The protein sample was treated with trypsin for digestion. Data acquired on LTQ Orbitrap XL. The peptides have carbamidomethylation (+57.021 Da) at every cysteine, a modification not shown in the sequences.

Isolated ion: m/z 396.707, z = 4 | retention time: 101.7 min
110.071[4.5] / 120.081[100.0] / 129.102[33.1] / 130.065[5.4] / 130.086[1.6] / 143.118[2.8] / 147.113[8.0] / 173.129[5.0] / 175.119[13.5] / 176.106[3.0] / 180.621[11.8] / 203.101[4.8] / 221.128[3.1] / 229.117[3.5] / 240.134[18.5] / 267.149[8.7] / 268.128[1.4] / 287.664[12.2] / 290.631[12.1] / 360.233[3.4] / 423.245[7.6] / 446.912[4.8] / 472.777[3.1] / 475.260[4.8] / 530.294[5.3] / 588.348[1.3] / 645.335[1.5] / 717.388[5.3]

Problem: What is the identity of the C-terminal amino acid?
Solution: R, arginine.

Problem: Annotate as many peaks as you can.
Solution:
m/z 120.081: imm F
m/z 175.119: y(1)
m/z 180.621: y(3) 2+
m/z 229.117: internal-ID
m/z 267.149: a(2)
m/z 360.233: y(3)
m/z 423.245: y(7) 2+
m/z 472.777: y(8) 2+
m/z 475.260: y(4)
m/z 530.294: y(9) 2+
m/z 588.348: y(5)
m/z 645.335: y(11) 2+
m/z 717.388: y(6)

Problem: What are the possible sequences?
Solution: FFTEDVKEIDGKR
Posterior probability: 0.99

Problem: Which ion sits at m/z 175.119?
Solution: m/z 175.119 is assigned as y(1), that is, the last residue (R), charge 1+.